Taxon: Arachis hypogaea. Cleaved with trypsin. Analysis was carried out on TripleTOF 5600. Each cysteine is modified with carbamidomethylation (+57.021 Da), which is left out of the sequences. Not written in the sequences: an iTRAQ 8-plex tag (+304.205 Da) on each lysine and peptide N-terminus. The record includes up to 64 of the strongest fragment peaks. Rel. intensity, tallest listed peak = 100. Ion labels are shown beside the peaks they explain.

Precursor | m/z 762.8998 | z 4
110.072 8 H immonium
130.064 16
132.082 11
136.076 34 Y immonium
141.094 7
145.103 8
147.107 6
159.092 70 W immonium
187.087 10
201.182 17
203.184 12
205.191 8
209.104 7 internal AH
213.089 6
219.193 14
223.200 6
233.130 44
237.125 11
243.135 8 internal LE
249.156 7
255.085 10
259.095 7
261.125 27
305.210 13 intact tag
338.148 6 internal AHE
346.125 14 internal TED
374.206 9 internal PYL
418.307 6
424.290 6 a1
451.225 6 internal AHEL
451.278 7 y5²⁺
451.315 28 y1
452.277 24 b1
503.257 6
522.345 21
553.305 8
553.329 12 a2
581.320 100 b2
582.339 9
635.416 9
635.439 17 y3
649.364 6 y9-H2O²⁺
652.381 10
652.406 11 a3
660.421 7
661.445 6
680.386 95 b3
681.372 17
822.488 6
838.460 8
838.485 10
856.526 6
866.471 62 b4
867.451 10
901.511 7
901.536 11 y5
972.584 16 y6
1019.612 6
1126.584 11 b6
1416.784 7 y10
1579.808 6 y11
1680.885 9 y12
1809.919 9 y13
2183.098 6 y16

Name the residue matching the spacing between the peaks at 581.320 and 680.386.
They sit 99.066 apart, and that matches valine (V) (residue mass 99.068).

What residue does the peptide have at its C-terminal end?
K = lysine.

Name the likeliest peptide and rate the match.
FEVWPYLETYTEDVAHELAK
Est. probability: 0.99

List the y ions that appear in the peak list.
y1, y3, y5, y6, y10, y11, y12, y13 and y16.

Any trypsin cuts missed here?
Zero missed sites.

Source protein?
Sucrose synthase (Ahy_A01g001757, A0A445EPP4), residues 381 to 400 (shared; other genes: 1).

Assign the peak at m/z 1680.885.
m/z 1680.885 corresponds to y12, i.e. the last 12 residues (TYTEDVAHELAK), charge 1+.